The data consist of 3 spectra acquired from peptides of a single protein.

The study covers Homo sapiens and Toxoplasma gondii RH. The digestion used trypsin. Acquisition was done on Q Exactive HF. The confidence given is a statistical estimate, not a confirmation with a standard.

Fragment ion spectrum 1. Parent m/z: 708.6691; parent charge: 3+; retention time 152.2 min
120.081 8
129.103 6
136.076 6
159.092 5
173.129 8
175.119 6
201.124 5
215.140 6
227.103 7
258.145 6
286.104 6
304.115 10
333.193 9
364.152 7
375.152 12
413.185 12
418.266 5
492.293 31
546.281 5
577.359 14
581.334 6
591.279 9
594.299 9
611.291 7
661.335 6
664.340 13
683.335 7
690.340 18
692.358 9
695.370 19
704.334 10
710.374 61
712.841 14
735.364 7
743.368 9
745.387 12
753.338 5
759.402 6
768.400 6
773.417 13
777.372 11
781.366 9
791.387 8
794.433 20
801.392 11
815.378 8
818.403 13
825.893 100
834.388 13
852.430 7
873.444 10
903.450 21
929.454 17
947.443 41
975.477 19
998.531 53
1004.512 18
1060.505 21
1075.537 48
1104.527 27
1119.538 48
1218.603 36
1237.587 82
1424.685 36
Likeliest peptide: STDAVPEWYKEQVEEWK
Est. probability: 99%
Peak labels:
| m/z | ion |
|---|---|
| 825.89 | y12(2+) |
| 1075.54 | y8 |
| 947.44 | y7 |
| 1424.69 | y10 |
| 690.34 | y5 |
| 929.45 | y7-H2O |
| 712.84 | y10(2+) |
| 818.40 | y6 |
| 375.15 | b4 |
| 413.19 | int(PEW) |
| 801.39 | y6-NH3 |
| 777.37 | y11(2+) |
| 704.33 | y10-NH3(2+) |
| 304.12 | b3 |
| 591.28 | y4 |
| 333.19 | y2 |
| 611.29 | y9-NH3(2+) |
| 136.08 | imm. Y |
| 129.10 | y1-H2O |
| 286.10 | b3-H2O |
| 159.09 | imm. W |

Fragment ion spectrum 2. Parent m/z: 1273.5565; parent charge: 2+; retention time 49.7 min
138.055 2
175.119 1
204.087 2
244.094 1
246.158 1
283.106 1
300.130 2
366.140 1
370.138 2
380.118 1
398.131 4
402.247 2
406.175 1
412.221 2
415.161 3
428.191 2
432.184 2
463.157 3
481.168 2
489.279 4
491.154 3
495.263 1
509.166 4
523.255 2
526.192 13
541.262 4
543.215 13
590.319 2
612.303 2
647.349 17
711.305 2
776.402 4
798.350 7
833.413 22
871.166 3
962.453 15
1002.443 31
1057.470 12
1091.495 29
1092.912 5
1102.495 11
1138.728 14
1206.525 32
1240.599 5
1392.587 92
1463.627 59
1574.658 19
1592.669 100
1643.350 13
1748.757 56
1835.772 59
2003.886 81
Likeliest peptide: DGAGNQPASGVEAGEDEEGEGTSGVAR
Est. probability: 99%
Peak labels:
| m/z | ion |
|---|---|
| 1592.67 | y16 |
| 1392.59 | y14 |
| 2003.89 | y21 |
| 1463.63 | y15 |
| 1835.77 | y19 |
| 1748.76 | y18 |
| 1206.53 | y12 |
| 1002.44 | y21(2+) |
| 1091.50 | y11 |
| 833.41 | y9 |
| 1574.66 | y16-H2O |
| 647.35 | y7 |
| 962.45 | y10 |
| 543.22 | b6 |
| 526.19 | b6-NH3 |
| 1057.47 | y22-H2O(2+) |
| 798.35 | b9 |
| 489.28 | y5 |
| 398.13 | b5-NH3 |
| 541.26 | int(PASGVE) |
| 415.16 | b5 |
| 402.25 | y4 |
| 590.32 | y6 |
| 711.31 | b8 |
| 300.13 | int(GNQ) |
| 412.22 | int(PASGV) |
| 283.11 | b4-H2O |
| 246.16 | y2 |
| 175.12 | y1 |
| 244.09 | b3 |

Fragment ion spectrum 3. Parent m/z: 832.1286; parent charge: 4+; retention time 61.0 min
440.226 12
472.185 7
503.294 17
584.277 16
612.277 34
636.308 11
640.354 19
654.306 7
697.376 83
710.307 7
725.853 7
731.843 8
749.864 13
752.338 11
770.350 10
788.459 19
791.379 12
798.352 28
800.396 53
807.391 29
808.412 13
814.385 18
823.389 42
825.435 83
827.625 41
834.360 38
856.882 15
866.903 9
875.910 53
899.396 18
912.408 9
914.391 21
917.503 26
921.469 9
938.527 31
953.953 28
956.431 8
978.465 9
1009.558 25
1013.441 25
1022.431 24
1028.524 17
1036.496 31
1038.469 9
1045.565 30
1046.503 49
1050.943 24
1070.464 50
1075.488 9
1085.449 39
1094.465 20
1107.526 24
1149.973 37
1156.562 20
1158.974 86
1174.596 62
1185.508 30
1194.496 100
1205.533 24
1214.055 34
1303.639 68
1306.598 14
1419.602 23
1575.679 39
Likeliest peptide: RPADGDWTGGGYGEGVHDSEGSEALQGHQSLR
Est. probability: 99%
Peak labels:
| m/z | ion |
|---|---|
| 1194.50 | b24(2+) |
| 1158.97 | b23(2+) |
| 825.44 | y7 |
| 697.38 | y6 |
| 875.91 | y16(2+) |
| 1070.46 | b11 |
| 827.63 | precursor-H2O(4+) |
| 1575.68 | b16 |
| 1085.45 | b22-H2O(2+) |
| 834.36 | b25(3+) |
| 1149.97 | b23-H2O(2+) |
| 1214.06 | y24(2+) |
| 612.28 | b6 |
| 938.53 | y8 |
| 1185.51 | b24-H2O(2+) |
| 807.39 | y15(2+) |
| 953.95 | y18(2+) |
| 798.35 | b7 |
| 1013.44 | b10 |
| 1009.56 | y9 |
| 1050.94 | b21(2+) |
| 1022.43 | b20(2+) |
| 1205.53 | y24-NH3(2+) |
| 1419.60 | b14 |
| 914.39 | b18(2+) |
| 1094.47 | b22(2+) |
| 640.35 | y5 |
| 899.40 | b8 |
| 503.29 | y4 |
| 584.28 | y16(3+) |
| 856.88 | b17(2+) |
| 808.41 | y7-NH3 |
| 749.86 | y14(2+) |
| 440.23 | b4 |
| 636.31 | y18(3+) |
| 1038.47 | y20-NH3(2+) |
| 866.90 | y16-H2O(2+) |
| 956.43 | b9 |
| 710.31 | b14(2+) |

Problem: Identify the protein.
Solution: GYF domain-containing protein (BN1205_105560, B9QRA2, Toxoplasma gondii).